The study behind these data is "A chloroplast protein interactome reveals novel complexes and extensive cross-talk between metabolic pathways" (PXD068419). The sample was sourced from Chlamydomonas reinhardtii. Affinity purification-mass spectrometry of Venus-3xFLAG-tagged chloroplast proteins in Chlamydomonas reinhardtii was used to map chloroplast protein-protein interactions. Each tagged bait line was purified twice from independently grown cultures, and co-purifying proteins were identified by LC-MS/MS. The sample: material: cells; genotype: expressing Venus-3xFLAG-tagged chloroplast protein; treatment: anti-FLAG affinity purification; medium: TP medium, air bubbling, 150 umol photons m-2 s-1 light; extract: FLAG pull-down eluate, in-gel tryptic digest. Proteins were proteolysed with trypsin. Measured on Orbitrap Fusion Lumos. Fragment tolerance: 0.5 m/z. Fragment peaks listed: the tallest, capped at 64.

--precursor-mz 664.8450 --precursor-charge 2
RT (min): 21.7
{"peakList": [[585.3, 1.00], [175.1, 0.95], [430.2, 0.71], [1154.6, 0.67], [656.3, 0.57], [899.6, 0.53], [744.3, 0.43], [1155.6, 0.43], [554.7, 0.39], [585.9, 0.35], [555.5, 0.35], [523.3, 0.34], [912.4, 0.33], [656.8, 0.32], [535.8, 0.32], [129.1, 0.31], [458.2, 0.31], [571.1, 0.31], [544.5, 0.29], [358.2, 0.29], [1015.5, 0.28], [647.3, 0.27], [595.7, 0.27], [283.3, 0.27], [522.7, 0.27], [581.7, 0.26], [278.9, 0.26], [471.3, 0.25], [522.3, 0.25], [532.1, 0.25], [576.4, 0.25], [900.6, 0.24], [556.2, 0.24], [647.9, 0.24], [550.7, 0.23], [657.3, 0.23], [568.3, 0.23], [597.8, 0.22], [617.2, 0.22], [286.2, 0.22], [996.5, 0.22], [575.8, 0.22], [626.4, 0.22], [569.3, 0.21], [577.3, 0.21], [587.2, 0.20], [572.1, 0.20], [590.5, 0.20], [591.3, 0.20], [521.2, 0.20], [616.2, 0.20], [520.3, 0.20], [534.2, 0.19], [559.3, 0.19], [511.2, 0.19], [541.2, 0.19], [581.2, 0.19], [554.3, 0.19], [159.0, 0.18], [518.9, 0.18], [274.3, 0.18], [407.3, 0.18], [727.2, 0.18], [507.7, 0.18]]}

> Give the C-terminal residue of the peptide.
Residue: arginine (R).

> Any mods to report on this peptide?
The answer is no.

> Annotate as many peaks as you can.
y(1)	175.1
y(5)	585.3
y(7)	899.6
y(8)^2	507.7
y(9)^2	585.9
b(4)	430.2
b(5)	616.2
b(6)	744.3
b(8)	912.4
b(10)	1154.6
y(2)-NH3	286.2
y(4)-NH3	471.3
y(5)-NH3	568.3
y(8)-H2O	996.5
y(7) iso1	900.6
b(10) iso1	1155.6

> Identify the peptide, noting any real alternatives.
1. SARDWQPANKR: confident